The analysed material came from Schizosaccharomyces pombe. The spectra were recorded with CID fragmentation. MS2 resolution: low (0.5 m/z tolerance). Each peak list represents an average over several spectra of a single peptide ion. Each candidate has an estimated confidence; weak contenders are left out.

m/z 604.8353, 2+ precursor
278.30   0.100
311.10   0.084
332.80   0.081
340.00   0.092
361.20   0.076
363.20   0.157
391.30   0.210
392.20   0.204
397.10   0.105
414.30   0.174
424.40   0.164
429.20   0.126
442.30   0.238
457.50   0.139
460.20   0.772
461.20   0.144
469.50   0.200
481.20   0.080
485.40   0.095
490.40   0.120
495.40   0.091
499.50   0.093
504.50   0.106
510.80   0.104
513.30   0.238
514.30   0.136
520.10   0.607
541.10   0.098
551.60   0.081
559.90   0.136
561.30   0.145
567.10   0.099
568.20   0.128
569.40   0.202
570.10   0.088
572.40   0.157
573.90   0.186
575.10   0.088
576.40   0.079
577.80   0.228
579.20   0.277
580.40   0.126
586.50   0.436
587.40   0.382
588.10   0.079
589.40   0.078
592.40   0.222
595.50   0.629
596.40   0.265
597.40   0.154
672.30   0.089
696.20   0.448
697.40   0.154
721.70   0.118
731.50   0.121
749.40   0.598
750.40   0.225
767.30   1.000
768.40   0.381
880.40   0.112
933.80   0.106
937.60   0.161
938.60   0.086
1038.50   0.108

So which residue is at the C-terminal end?
Lysine [K].

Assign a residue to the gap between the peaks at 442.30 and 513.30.
The match is alanine (A): gap 71.00, residue mass 71.04.

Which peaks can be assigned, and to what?
363.20 -> y_3+ +SEK, 460.20 -> y_4+ +P, 696.20 -> y_6+ +VH, 767.30 -> y_7+ +A, 880.40 -> y_8+ +I, 937.60 -> y_9+ +G, 1038.50 -> y_10+ +T, 520.10 -> y_10++, 576.40 -> y_11++ +I, 442.30 -> b_5+, 513.30 -> b_6+ +A, 749.40 -> b_8+ +VH, 311.10 -> b_4-H2O+, 731.50 -> b_8-H2O+, 414.30 -> a_5+, 595.50 -> parent-H2O++, 461.20 -> y_4+ isotope, 768.40 -> y_7+ isotope, 938.60 -> y_9+ isotope

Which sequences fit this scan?
1. GITGIAVHPSEK [99%]

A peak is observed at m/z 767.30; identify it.
m/z 767.30 represents y_7+, namely the last 7 residues (AVHPSEK), charge 1+.

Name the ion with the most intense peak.
Peak m/z 767.30 -> y_7+: the last 7 residues (AVHPSEK), charge 1+.

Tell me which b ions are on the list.
b5, b6 and b8.